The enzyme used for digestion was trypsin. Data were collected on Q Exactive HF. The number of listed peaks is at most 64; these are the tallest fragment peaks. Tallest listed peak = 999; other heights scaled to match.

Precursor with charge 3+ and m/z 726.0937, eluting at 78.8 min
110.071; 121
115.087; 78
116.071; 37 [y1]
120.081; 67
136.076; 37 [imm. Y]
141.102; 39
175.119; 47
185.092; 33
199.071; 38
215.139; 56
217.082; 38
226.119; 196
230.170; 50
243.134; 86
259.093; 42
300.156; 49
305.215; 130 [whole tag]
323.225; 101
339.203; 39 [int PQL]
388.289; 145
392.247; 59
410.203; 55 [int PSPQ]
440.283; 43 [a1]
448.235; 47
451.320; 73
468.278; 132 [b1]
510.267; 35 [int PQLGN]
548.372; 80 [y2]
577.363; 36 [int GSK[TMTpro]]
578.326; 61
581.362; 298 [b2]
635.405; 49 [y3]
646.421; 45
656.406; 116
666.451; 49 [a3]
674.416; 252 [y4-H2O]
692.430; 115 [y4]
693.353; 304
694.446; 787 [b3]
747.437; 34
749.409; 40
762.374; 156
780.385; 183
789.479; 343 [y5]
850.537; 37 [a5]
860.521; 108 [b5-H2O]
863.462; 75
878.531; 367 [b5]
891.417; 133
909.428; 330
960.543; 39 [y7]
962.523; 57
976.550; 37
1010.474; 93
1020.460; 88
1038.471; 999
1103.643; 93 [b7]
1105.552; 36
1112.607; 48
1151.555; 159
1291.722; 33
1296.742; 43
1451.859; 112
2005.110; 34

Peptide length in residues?
It has 15 residues.

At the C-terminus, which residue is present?
P, proline.

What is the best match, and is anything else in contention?
[TMTpro]-YLLPSPQLGNPGSK[TMTpro]P
Reliability: 0.99

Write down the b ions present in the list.
b1, b2, b3, b5 and b7.

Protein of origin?
Dephospho-CoA kinase domain-containing protein (Dcakd, Q6AY55), residues 226 to 240.